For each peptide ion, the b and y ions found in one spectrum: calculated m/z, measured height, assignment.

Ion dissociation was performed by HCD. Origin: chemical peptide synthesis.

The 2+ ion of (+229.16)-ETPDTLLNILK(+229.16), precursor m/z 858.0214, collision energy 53
359.213 <100.0> = b(1)
376.276 <28.0> = y(1)
460.260 <42.0> = b(2)
489.360 <13.0> = y(2)
602.444 <2.0> = y(3)
672.340 <46.0> = b(4)
716.487 <2.0> = y(4)
773.388 <16.0> = b(5)
886.472 <5.0> = b(6)
999.556 <1.0> = b(7)
1113.599 <1.0> = b(8)

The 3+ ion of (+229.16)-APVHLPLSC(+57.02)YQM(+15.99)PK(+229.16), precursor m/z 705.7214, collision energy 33
237.168 <4.0> = y(2)^2
301.207 <14.0> = b(1)
310.686 <2.0> = y(3)^2
317.697 <90.0> = b(4)^2
374.239 <38.0> = b(5)^2
376.276 <14.0> = y(1)
398.260 <2.0> = b(2)
422.766 <12.0> = b(6)^2
456.247 <1.0> = y(5)^2
473.328 <100.0> = y(2)
479.308 <16.0> = b(7)^2
497.328 <47.0> = b(3)
522.824 <7.0> = b(8)^2
602.839 <8.0> = b(9)^2
620.364 <16.0> = y(3)
634.387 <59.0> = b(4)
684.846 <18.0> = y(9)^2
741.388 <2.0> = y(10)^2
747.471 <47.0> = b(5)
748.422 <17.0> = y(4)
821.918 <2.0> = b(12)^2
911.486 <5.0> = y(5)
957.608 <2.0> = b(7)
1071.516 <3.0> = y(6)
1158.548 <4.0> = y(7)
1271.633 <1.0> = y(8)
1368.685 <3.0> = y(9)

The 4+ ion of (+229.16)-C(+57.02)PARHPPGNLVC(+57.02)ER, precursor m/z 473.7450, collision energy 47
175.119 <84.0> = y(1)
284.488 <5.0> = b(5)^3
304.162 <16.0> = y(2)
357.700 <100.0> = b(4)^2
368.197 <4.0> = b(8)^3
390.201 <67.0> = b(1)
426.229 <75.0> = b(5)^2
464.192 <96.0> = y(3)
474.755 <13.0> = b(6)^2
487.254 <4.0> = b(2)
523.282 <5.0> = b(7)^2
551.793 <16.0> = b(8)^2
558.291 <25.0> = b(3)
563.261 <48.0> = y(4)
608.814 <36.0> = b(9)^2
676.345 <10.0> = y(5)
714.392 <29.0> = b(4)
790.388 <4.0> = y(6)
847.409 <4.0> = y(7)
851.451 <3.0> = b(5)
944.462 <3.0> = y(8)

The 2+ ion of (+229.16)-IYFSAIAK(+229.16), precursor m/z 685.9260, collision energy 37
343.254 <100.0> = b(1)
376.276 <76.7> = y(1)
447.313 <63.3> = y(2)
506.318 <60.0> = b(2)
560.397 <36.7> = y(3)
631.434 <30.0> = y(4)
653.386 <26.7> = b(3)
718.466 <46.7> = y(5)
740.418 <30.0> = b(4)
811.455 <46.7> = b(5)
865.534 <36.7> = y(6)
924.539 <33.3> = b(6)
995.576 <20.0> = b(7)
1028.598 <56.7> = y(7)